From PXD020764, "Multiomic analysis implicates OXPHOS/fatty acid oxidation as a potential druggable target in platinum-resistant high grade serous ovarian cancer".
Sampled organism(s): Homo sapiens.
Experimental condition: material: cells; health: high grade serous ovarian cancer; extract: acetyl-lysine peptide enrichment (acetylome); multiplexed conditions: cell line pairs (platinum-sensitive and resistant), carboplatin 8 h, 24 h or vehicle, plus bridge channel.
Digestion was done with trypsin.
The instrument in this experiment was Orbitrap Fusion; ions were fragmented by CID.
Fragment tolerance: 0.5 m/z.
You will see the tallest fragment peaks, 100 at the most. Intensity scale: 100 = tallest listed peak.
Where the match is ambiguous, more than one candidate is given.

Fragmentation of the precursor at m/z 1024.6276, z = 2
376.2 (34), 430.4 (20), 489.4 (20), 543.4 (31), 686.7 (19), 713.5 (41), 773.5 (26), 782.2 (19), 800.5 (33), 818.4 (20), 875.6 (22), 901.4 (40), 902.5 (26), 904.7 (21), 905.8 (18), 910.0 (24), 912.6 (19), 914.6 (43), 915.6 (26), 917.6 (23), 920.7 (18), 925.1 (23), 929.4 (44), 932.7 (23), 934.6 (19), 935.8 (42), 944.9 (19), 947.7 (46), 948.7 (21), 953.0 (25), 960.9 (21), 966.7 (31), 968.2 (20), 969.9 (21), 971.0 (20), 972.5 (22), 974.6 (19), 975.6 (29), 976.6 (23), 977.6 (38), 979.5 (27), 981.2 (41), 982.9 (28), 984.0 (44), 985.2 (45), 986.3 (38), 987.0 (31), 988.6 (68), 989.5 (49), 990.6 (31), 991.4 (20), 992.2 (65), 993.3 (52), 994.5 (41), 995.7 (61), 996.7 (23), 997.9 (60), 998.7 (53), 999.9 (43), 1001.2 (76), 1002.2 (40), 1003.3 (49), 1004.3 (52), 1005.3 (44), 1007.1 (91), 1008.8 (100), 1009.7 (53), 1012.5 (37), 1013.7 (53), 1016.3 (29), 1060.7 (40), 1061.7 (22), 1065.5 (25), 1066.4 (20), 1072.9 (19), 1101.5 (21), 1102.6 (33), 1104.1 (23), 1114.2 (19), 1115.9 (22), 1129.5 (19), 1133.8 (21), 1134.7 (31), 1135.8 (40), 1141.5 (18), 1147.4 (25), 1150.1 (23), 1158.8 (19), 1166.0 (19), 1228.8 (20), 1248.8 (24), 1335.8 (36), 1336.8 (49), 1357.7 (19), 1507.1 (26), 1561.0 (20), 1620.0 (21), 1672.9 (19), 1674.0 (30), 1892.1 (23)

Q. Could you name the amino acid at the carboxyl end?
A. Lysine, i.e. K.

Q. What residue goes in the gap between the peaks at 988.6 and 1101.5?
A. A residue mass of 113.1, that of leucine or isoleucine (L/I), matches the observed gap of 112.9.

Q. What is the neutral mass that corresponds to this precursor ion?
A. 2047.241 Da, obtained as 2 × (m/z − 1.00728).

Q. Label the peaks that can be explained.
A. 376.2 -> y1; 489.4 -> y2; 773.5 -> y5; 901.4 -> y6; 988.6 -> y7; 1101.5 -> y8; 1248.8 -> y9; 1335.8 -> y10; 430.4 -> b2; 543.4 -> b3; 713.5 -> b4; 800.5 -> b5; 947.7 -> b6; 1060.7 -> b7; 1672.9 -> b13; 902.5 -> y6 M+1; 948.7 -> b6 M+1; 989.5 -> y7 M+1; 1061.7 -> b7 M+1

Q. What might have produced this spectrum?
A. (+229.16)-TVLK(+42.01)SFLSQGQVLK(+229.16)
Estimated probability: 99%

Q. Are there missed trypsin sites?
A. No missed cleavages.

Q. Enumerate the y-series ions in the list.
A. y1, y2, y5, y6, y7, y8, y9 and y10.

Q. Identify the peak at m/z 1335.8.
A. The m/z 1335.8 peak is y10, meaning the last 10 residues (SFLSQGQVLK), charge 1+.